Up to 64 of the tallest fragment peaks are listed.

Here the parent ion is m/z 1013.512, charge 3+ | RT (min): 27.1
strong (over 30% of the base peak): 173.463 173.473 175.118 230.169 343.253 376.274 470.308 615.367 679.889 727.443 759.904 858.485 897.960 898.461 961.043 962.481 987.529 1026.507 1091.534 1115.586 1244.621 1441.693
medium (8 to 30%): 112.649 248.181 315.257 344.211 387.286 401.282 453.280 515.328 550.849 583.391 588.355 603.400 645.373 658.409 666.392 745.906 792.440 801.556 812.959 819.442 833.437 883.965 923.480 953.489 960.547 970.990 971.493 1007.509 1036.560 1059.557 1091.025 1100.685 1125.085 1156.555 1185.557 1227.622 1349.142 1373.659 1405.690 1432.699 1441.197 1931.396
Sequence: [TMT6plex]-ITK[TMT6plex]PMAEEC[Carbamidomethyl]FEEQEMGSLPVVR
Confidence in the match: 99%
Competing matches: -
Modifications: a TMT 6/10/11-plex tag on the N-terminus, a TMT 6/10/11-plex tag on K3 and carbamidomethylation on C9; Formula: C126[13C]8H218N30[15N]2O41S3; Monoisotopic mass: 3037.5328 Da; Intensity explained: 59%; Bonds covered: 16 of 21; Protein match: Uncharacterized protein (CTHT_0039320, G0S3Y5); Position in protein: 1127-1148; Order not shown by the fragments: T2-K3, P4-M5, G16-S17, P19-V21
Annotation: 175.118 y1, 470.308 y4, 583.391 y5, 727.443 y7, 858.485 y8, 987.529 y9, 1115.586 y10, 1244.621 y11, 1373.659 y12, 343.253 b1, 801.556 b3, 401.282 b3^2, 515.328 b5^2, 1100.685 b6, 550.849 b6^2, 615.367 b7^2, 679.889 b8^2, 759.904 b9^2, 833.437 b10^2, 897.960 b11^2, 962.481 b12^2, 1026.507 b13^2, 1091.025 b14^2, 1156.555 b15^2, 453.280 y4-NH3, 315.257 a1, 1007.509 p-H2O^3, 230.169 tag ion, 898.461 b11^2+i, 1091.534 b14^2+i

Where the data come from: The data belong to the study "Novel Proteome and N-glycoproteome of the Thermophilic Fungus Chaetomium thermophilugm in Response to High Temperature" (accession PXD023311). Organism: Thermochaetoides thermophila. Recorded for this sample: strain: CGMCC 3.17990; material: mycelium; medium: CCM medium; time: 3 days growth; temperature: 30, 50 and 55 °C mixed in one TMT set; fraction: 14. Enzymatic digestion was performed using trypsin. Instrument: Q Exactive Plus, HCD.